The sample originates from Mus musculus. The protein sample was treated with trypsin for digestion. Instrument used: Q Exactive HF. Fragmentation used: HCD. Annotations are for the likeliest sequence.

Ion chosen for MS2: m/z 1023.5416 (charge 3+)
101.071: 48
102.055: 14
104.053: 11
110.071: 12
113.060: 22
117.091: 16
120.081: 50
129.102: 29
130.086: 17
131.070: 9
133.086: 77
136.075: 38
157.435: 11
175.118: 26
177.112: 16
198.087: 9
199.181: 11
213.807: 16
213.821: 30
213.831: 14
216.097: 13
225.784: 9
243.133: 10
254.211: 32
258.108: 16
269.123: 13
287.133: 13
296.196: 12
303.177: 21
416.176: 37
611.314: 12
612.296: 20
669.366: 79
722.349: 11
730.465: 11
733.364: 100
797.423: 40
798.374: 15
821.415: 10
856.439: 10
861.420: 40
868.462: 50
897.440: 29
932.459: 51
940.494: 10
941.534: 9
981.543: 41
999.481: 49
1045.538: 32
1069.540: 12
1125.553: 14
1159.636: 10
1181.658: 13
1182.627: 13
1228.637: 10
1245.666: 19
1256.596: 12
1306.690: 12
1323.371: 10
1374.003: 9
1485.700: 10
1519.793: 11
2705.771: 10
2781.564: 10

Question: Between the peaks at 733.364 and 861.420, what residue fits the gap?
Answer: They sit 128.056 apart, and that matches glutamine (Q) (residue mass 128.059).

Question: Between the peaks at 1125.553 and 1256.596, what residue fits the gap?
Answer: Observed 131.043, residue mass 131.040, matched to methionine (M).

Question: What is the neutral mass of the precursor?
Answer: It is 3067.603 Da, since (m/z − 1.00728) × 3 gives that value.

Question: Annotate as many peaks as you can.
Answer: imm Q at 101.071, imm E at 102.055, imm M at 104.053, y1 at 175.118, b3-H2O at 269.123, b3 at 287.133, b4 at 416.176, internal PVWVE at 611.314, b6 at 612.296, y6-CH4SO at 669.366, y6 at 733.364, y7-CH4SO at 797.423, b7 at 798.374, y7 at 861.420, y8-CH4SO at 868.462, b8 at 897.440, y8 at 932.459, y9-CH4SO at 981.543, y9 at 1045.538, b10 at 1125.553, y11-CH4SO at 1181.658, y11-NH3 at 1228.637, y11 at 1245.666, b11 at 1256.596

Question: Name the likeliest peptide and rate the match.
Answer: ASQEPVWVEVMVEILLSLLAQPSNLM(ox)R 0.99

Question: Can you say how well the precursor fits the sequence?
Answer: Calculation gives m/z 1023.5435, hence an error of -1.8 ppm.